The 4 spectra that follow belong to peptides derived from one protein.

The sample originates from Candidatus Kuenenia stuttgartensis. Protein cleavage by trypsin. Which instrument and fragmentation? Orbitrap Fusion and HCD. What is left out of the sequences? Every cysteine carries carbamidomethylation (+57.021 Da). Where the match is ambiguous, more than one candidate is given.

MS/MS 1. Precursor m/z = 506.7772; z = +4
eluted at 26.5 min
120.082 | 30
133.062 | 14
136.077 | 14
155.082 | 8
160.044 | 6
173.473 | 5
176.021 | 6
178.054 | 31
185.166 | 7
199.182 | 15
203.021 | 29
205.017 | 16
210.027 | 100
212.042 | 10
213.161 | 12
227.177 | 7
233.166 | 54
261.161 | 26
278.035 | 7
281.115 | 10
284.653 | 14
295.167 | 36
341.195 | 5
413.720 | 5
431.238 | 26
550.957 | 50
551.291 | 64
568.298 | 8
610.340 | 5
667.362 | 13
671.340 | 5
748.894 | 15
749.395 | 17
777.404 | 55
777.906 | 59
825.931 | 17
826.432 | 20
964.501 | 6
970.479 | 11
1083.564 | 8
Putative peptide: FILPGYNVRPGEIHGAAGR
Match probability: 99%
Interpreted peaks: 777.906 [y15^2+ isotope], 777.404 [y15^2+], 233.166 [a2], 120.082 [Imm-F], 261.161 [b2], 431.238 [y5], 749.395 [y14^2+ isotope], 748.894 [y14^2+], 136.077 [Imm-Y], 284.653 [y6^2+], 667.362 [y13^2+], 568.298 [y6], 964.501 [y10], 610.340 [y12^2+], 341.195 [y7^2+]

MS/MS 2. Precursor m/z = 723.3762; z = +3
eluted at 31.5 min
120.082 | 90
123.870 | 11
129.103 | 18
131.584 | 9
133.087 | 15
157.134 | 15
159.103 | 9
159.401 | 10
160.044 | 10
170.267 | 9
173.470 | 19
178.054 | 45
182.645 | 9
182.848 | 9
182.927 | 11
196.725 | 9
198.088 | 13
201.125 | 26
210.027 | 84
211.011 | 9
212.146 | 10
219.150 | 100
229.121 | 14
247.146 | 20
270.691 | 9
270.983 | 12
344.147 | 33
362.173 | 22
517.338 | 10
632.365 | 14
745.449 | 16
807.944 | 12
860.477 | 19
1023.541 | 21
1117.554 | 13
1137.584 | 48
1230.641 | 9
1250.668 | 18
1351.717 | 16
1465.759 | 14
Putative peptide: FVDIDLNTLNYDIDELKK
Match probability: 99%
Interpreted peaks: 219.150 [a2], 120.082 [Imm-F], 1137.584 [y9], 344.147 [internal-DID], 201.125 [internal-DI-CO], 362.173 [b3], 1023.541 [y8], 247.146 [b2], 860.477 [y7], 1250.668 [y10], 129.103 [y1-H2O], 1351.717 [y11], 745.449 [y6], 632.365 [y5], 1465.759 [y12], 229.121 [internal-DI], 517.338 [y4]

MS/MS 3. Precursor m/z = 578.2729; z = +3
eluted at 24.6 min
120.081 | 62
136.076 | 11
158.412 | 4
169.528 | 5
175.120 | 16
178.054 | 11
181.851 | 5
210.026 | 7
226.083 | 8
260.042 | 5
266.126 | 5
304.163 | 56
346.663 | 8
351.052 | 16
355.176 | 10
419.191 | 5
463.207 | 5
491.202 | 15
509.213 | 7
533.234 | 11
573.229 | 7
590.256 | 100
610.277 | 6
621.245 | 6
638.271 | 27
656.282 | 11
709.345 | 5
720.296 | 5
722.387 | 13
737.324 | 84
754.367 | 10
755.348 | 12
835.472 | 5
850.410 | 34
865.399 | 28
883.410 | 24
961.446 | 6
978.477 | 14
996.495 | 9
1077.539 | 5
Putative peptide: ENAGHFVQLFGNDER
Match probability: 99%
Interpreted peaks: 590.256 [y5], 737.324 [y6], 120.081 [Imm-F], 304.163 [y2], 850.410 [y7], 865.399 [b8-H2O], 638.271 [b6-H2O], 883.410 [b8], 175.120 [y1], 491.202 [b5-H2O], 978.477 [y8], 755.348 [b7], 533.234 [y4], 656.282 [b6], 996.495 [b9], 226.083 [b2-H2O], 573.229 [y5-NH3], 509.213 [b5], 961.446 [y8-NH3], 419.191 [y3], 1077.539 [y9], 720.296 [y6-NH3], 266.126 [internal-AGH]

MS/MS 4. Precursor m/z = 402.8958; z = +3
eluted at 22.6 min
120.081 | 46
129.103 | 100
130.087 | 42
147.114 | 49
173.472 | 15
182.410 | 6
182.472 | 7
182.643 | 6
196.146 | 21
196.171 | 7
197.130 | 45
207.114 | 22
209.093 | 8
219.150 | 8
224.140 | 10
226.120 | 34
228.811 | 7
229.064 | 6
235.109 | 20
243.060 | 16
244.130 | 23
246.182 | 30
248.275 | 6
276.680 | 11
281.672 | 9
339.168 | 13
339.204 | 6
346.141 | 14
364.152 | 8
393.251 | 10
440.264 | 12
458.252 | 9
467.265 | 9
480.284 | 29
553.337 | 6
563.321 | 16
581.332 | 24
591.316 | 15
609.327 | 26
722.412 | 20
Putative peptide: QLDKLESFVK
Match probability: 99%
Interpreted peaks: 129.103 [y1-H2O], 147.114 [y1], 120.081 [Imm-F], 197.130 [y3^2+], 130.087 [y1-NH3], 246.182 [y2], 480.284 [y4], 609.327 [y5], 581.332 [b5-NH3], 244.130 [internal-DK], 207.114 [internal-SF-CO], 722.412 [y6], 235.109 [internal-SF], 591.316 [y5-H2O], 346.141 [internal-ESF-H2O], 339.168 [b3-H2O], 224.140 [b2-H2O], 393.251 [y3], 467.265 [b4-H2O], 364.152 [internal-ESF]

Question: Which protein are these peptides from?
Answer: GDP-4-keto-6-deoxy-D-mannose 3-dehydratase (rfbE_4, A0A2C9CFW4, Kuenenia stuttgartiensis).

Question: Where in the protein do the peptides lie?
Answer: FVDIDLNTLNYDIDELKK (103-120), FILPGYNVRPGEIHGAAGR (240-258), QLDKLESFVK (260-269), ENAGHFVQLFGNDER (273-287).

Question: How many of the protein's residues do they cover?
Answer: The sequence coverage is 62 of 386 residues, equal to 16%.